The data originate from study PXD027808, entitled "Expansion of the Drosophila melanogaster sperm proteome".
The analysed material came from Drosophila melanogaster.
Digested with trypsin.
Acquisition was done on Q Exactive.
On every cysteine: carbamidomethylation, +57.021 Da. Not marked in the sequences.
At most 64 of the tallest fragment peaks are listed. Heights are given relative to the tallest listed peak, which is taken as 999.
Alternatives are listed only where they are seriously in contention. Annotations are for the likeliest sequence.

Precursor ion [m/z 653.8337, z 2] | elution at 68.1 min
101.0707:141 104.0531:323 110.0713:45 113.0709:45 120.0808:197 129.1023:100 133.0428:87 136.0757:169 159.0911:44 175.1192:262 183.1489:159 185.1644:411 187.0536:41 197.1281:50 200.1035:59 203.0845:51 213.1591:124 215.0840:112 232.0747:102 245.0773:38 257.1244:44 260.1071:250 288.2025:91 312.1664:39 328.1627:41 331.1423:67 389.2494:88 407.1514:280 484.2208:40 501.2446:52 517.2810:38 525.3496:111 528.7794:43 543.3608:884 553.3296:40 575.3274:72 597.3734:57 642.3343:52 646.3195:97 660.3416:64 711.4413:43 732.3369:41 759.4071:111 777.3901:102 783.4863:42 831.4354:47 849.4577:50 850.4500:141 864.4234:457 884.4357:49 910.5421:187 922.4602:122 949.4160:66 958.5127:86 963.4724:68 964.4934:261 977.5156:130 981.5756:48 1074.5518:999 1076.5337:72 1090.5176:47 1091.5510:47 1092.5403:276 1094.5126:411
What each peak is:
136.0757: immonium Y
175.1192: y1
185.1644: a2
213.1591: b2
517.2810: y4
646.3195: y5
759.4071: y6
922.4602: y7
1094.5126: y9
Peptide call: VLGDYIENLDR (firm)
PTMs: none; Elemental formula: C57H91N15O20; Monoisotopic mass: 1305.6565 Da; Precursor error: -2.8 ppm; Share of listed intensity explained: 20%; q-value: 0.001; Measured neutral mass: 1305.653 Da; Order not shown by the fragments: V1-L2, G3-D4, N8-D10